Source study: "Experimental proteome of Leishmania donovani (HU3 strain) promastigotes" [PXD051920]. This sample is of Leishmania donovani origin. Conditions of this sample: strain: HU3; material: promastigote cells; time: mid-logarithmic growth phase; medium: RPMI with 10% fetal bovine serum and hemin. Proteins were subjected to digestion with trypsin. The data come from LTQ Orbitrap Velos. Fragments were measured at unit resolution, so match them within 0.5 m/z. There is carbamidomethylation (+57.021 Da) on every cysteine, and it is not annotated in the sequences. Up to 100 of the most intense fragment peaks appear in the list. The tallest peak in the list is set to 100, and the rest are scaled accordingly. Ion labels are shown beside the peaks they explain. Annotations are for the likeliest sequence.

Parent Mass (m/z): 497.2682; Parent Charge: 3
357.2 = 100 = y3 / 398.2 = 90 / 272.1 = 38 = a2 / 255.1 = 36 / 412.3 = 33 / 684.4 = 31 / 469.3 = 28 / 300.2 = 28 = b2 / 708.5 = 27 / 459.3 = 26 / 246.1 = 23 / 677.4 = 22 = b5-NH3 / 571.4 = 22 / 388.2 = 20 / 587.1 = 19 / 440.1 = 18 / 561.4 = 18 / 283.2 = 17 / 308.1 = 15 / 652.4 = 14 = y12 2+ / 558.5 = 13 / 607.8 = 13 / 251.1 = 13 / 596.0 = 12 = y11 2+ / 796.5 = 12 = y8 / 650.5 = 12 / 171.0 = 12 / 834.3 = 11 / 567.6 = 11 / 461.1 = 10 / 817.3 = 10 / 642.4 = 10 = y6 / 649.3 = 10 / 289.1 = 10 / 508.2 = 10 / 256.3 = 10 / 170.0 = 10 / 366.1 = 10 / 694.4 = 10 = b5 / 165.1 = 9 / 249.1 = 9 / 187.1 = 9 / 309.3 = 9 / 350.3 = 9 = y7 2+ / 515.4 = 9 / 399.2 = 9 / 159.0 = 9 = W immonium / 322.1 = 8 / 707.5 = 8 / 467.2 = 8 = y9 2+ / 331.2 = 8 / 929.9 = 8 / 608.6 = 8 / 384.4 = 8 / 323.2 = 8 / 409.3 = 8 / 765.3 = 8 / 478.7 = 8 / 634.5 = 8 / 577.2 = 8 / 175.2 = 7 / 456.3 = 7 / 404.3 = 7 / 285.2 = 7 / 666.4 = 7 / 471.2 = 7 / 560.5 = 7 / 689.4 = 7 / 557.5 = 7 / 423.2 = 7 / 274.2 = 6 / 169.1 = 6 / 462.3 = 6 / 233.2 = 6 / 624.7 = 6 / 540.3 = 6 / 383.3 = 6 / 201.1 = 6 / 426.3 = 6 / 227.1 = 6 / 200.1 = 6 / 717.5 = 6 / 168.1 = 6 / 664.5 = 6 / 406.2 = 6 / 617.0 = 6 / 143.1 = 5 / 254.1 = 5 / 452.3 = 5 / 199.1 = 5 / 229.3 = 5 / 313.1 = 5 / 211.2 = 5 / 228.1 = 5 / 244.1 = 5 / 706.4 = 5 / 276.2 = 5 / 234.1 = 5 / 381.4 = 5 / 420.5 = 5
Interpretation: WLQEHPGGLDPIK - almost certain, 99%
Mods: none
Molecular formula: C69H104N18O19
Monoisotopic mass: 1488.7725 Da
Intensity explained: 22%
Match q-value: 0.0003
Species: Leishmania donovani
Observed mass: 1488.783 Da
Residues whose order the peaks leave open: Q3-E4, G8-D10, P11-K13